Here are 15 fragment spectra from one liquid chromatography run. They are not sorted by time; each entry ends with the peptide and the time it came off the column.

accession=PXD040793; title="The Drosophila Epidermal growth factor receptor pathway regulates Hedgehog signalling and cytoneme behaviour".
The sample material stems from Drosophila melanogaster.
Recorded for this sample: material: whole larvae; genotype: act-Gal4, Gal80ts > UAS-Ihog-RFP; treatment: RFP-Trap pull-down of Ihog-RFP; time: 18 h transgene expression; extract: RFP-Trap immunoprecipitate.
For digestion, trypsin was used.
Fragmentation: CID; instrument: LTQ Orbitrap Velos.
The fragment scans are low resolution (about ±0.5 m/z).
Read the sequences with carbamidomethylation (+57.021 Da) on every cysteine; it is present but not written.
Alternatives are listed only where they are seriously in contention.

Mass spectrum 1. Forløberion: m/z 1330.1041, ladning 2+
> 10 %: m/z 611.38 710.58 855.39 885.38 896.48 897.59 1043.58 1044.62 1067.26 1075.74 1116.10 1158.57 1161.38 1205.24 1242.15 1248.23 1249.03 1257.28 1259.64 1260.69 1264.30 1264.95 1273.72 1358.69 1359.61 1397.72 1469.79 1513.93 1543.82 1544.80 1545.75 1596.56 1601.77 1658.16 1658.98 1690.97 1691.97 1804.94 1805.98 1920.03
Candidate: YSSGDTEDNFGQVTDFWVHVLDK, 99%
Fragment ions: y5+ = 611.38; y6+ = 710.58; b8+ = 855.39; y7+ = 896.48; y8+ = 1043.58; y8+ M+1 = 1044.62; y18++ = 1075.74; y9+ = 1158.57; y21++ = 1205.24; b22++ = 1257.28; y10+ = 1259.64; y10+ M+1 = 1260.69; y11+ = 1358.69; y11+ M+1 = 1359.61; y12-NH3+ = 1469.79; y13+ = 1543.82; y13+ M+1 = 1544.80; y14+ = 1690.97; y14+ M+1 = 1691.97; y15+ = 1804.94; y15+ M+1 = 1805.98; y16+ = 1920.03
RT (min): 131.0

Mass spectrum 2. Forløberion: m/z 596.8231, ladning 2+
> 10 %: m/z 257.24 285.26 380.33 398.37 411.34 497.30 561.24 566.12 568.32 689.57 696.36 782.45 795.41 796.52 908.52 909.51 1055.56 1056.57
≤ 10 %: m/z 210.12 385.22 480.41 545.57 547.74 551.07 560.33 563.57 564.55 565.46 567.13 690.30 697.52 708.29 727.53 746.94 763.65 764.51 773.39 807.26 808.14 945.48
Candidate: HFIVVADYTK, 99%
Fragment ions: a2+ = 257.24; b2+ = 285.26; b3-H2O+ = 380.33; b3+ or y7++ = 398.37; y3+ = 411.34; b4+ = 497.30; y6+ = 696.36; y6+ M+1 = 697.52; b7-H2O+ = 764.51; b7+ = 782.45; y7+ = 795.41; y7+ M+1 = 796.52; y8+ = 908.52; y8+ M+1 = 909.51; b8+ = 945.48; y9+ = 1055.56; y9+ M+1 = 1056.57
RT (min): 67.6

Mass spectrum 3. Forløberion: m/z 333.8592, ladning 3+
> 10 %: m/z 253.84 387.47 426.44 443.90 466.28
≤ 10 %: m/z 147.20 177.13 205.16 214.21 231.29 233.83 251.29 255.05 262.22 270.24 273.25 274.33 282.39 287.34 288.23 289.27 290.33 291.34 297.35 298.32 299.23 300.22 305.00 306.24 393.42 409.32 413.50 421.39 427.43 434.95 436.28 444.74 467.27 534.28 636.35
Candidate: ILHGLGFDK, 99%
Fragment ions: y4++ = 233.83; y2+ = 262.22; y7++ = 387.47; b4+ = 421.39; y8++ = 443.90; y4+ = 466.28; y4+ M+1 = 467.27; y6+ = 636.35
RT (min): 58.1

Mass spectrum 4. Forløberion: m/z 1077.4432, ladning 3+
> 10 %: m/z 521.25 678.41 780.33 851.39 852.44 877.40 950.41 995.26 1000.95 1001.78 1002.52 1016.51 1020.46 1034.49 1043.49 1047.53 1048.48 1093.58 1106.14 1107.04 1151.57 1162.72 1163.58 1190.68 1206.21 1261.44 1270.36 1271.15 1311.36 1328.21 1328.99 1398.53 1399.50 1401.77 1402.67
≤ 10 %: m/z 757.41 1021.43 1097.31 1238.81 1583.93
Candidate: DDPTFDESLPGCHM[Oxidation]VDSCSNVASGDQFAR, 98%
Fragment ions: y4+ = 521.25; y14++ = 757.41; y7+ = 780.33; y8+ = 851.39; y8+ M+1 = 852.44; y9+ = 950.41; y27+++ = 1000.95; b9+ = 1020.46; b9+ M+1 = 1021.43; y10-NH3+ = 1047.53; y19-H2O++ = 1048.48; y20++ = 1106.14; y11+ = 1151.57; y21++ = 1162.72; b21++ = 1190.68; y22++ = 1206.21; y23++ = 1270.36; y24++ = 1328.21; y13+ = 1398.53; y13+ M+1 = 1399.50; y25++ = 1401.77
RT (min): 91.8

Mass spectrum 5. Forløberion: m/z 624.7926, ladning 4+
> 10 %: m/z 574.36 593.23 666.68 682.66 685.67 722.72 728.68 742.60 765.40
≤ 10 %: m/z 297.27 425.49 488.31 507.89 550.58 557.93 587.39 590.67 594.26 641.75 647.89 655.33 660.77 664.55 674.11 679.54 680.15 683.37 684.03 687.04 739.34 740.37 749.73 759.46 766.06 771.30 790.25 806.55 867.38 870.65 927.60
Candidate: QGQEGGYQQRPSGQQQGGHQQGR, 98%
Fragment ions: y4+ = 488.31; y15+++ = 550.58; y16+++ = 593.23; y18+++ = 666.68; y13++ or y6+ = 682.66; y19+++ = 685.67; y20+++ = 728.68; y7+ = 739.34; y7+ M+1 = 740.37; b14-H2O++ = 742.60; y21-H2O+++ or y21-NH3+++ = 765.40; y8+ = 867.38
RT (min): 11.5

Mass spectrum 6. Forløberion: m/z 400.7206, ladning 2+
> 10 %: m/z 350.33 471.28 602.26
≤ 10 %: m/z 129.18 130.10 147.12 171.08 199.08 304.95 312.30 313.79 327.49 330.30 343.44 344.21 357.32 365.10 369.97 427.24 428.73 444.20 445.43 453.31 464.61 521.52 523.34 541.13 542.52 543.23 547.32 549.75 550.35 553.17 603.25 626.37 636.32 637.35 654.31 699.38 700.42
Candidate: TPMNPIK, 99%
Fragment ions: y1+ = 147.12; a2+ = 171.08; b2+ = 199.08; y6++ = 350.33; y3+ = 357.32; b4+ = 444.20; y4-H2O+ = 453.31; y4+ = 471.28; b5+ = 541.13; y5+ = 602.26; y5+ M+1 = 603.25; b6-H2O+ = 636.32; b6+ = 654.31; y6+ = 699.38; y6+ M+1 = 700.42
RT (min): 25.9

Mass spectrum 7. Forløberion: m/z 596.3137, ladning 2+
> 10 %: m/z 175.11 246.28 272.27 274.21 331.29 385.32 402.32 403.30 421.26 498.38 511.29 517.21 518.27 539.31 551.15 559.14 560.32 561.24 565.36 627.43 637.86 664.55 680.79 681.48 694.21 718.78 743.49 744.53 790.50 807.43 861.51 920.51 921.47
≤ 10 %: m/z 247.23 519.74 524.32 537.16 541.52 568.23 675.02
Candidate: LGCAYELIPR, 99%
Fragment ions: y1+ = 175.11; y2+ = 272.27; b3+ = 331.29; y3+ = 385.32; b4+ = 402.32; y4+ = 498.38; y8++ = 511.29; b5+ = 565.36; y5+ = 627.43; b6+ = 694.21; y6+ = 790.50; b7+ = 807.43; y7+ = 861.51; b8+ = 920.51; b8+ M+1 = 921.47
RT (min): 89.9

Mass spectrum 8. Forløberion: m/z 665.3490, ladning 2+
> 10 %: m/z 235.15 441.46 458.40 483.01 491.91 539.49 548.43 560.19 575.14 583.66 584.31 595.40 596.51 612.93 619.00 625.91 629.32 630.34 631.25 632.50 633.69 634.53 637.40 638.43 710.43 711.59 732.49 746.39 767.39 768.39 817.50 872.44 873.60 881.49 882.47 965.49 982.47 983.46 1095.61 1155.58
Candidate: YAITNGDHGIIR, 99%
Fragment ions: b2+ = 235.15; y8++ = 441.46; y4+ = 458.40; y9++ = 491.91; y10-H2O++ = 539.49; y10++ = 548.43; y11++ = 583.66; y5+ = 595.40; y5+ M+1 = 596.51; y6+ = 710.43; y7+ = 767.39; y7+ M+1 = 768.39; b8+ = 872.44; y8+ = 881.49; y8+ M+1 = 882.47; y9-NH3+ = 965.49; y9+ = 982.47; y9+ M+1 = 983.46; y10+ = 1095.61; b11+ = 1155.58
RT (min): 52.9

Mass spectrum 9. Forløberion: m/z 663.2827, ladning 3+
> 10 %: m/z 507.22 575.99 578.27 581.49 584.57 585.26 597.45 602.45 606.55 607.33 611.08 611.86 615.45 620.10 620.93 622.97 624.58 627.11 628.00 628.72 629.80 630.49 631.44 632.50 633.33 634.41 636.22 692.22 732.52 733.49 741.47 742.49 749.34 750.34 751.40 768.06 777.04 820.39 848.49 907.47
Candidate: KYDAEGSSENSAGNAACEK, 99%
Fragment ions: y4+ = 507.22; y11++ = 575.99; y5+ = 578.27; b5+ = 607.33; b12++ = 620.10; b15++ = 741.47; y7+ = 749.34; y7+ M+1 = 750.34; b16++ = 777.04; y8+ = 820.39; y9+ = 907.47
RT (min): 14.8

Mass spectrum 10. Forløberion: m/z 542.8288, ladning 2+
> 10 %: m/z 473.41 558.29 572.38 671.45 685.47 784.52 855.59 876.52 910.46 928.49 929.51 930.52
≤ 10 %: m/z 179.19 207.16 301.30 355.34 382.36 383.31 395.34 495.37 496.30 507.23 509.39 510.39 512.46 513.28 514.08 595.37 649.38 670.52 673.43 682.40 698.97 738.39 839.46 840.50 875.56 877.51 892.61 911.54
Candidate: QTAVLVNIAR, 99%
Fragment ions: b3+ = 301.30; b4-H2O+ = 382.36; b4-NH3+ = 383.31; y4+ = 473.41; b5-H2O+ = 495.37; b5-NH3+ = 496.30; y5+ = 572.38; b6-NH3+ = 595.37; y6+ = 685.47; y7+ = 784.52; b8+ = 839.46; b8+ M+1 = 840.50; y8+ = 855.59; b9-H2O+ = 892.61; b9+ = 910.46; b9+ M+1 = 911.54
RT (min): 70.4

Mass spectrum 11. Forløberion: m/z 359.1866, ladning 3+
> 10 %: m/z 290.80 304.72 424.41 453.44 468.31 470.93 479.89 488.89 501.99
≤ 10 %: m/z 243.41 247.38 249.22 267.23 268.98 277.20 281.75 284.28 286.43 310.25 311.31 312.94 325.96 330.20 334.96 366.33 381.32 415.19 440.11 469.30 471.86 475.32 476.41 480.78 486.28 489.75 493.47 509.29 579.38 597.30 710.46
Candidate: VEHLESAYK, 99%
Fragment ions: b5++ = 304.72; y2+ = 310.25; b3+ = 366.33; y3+ = 381.32; y7++ = 424.41; y4+ = 468.31; y4+ M+1 = 469.30; y8-H2O++ = 479.89; y8++ = 488.89; y5+ = 597.30; y6+ = 710.46
RT (min): 20.1

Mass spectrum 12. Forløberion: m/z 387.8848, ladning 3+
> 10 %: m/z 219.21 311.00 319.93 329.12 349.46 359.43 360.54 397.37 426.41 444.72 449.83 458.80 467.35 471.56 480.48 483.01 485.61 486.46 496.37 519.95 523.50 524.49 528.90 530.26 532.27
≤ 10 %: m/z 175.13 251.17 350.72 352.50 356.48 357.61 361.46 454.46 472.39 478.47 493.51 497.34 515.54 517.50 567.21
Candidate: DSNHIVVLHK, 99%
Fragment ions: a2+ = 175.13; y3+ = 397.37; y8++ = 480.48; y4+ = 496.37; y4+ M+1 = 497.34; b5+ = 567.21
RT (min): 23.2

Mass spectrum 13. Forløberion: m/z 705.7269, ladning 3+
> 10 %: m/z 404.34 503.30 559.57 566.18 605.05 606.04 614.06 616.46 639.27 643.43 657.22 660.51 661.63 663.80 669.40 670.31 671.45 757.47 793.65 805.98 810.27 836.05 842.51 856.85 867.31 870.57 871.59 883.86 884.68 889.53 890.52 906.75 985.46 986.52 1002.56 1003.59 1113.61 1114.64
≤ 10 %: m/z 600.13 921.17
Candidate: FRPEINLDKLWSLVGAEK, 99%
Fragment ions: y4+ = 404.34; y5+ = 503.30; y10++ = 566.18; y16+++ or b10-H2O++ = 605.05; b10++ = 614.06; y6+ = 616.46; b5+ = 643.43; b6+ = 757.47; y14++ = 793.65; a7+ = 842.51; b14++ = 856.85; b7+ = 870.57; y8+ = 889.53; y8+ M+1 = 890.52; y16++ = 906.75; b17++ or b8+ = 985.46; y9+ = 1002.56; y9+ M+1 = 1003.59; b9+ = 1113.61; b9+ M+1 = 1114.64
RT (min): 125.0

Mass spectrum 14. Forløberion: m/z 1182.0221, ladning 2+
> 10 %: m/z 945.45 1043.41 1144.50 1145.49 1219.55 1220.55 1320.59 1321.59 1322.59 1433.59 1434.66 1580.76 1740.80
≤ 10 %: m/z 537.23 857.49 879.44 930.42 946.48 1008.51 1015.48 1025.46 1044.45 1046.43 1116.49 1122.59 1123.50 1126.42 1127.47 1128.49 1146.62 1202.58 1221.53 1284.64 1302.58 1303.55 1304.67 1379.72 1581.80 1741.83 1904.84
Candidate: GECLYCFITPNENEVFDQK, 99%
Fragment ions: y4+ = 537.23; y7+ = 879.44; b7+ = 930.42; y8+ = 1008.51; a8+ = 1015.48; b8-H2O+ = 1025.46; b8+ = 1043.41; b8+ M+1 = 1044.45; a9+ = 1116.49; y9+ = 1122.59; y9+ M+1 = 1123.50; b9-H2O+ = 1126.42; b9+ = 1144.50; b9+ M+1 = 1145.49; y10-NH3+ = 1202.58; y10+ = 1219.55; y10+ M+1 = 1220.55; y11-H2O+ = 1302.58; y11-NH3+ = 1303.55; y11-NH3+ M+1 = 1304.67; y11+ = 1320.59; y11+ M+1 = 1321.59; y12+ = 1433.59; y12+ M+1 = 1434.66; y13+ = 1580.76; y13+ M+1 = 1581.80; y14+ = 1740.80; y14+ M+1 = 1741.83
RT (min): 115.9

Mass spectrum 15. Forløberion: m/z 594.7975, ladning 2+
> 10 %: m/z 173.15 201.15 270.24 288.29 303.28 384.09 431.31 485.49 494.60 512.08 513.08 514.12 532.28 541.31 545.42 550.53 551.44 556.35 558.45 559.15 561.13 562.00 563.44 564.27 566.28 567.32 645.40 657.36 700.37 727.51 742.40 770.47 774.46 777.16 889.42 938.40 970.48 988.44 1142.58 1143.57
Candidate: AEVDELTQQR, 99%
Fragment ions: a2+ = 173.15; b2+ = 201.15; y2+ = 303.28; y3+ = 431.31; y4+ = 532.28; y9++ = 559.15; y5+ = 645.40; b6+ = 657.36; y6+ = 774.46; y7+ = 889.42; y8-H2O+ = 970.48; y8+ = 988.44
RT (min): 40.7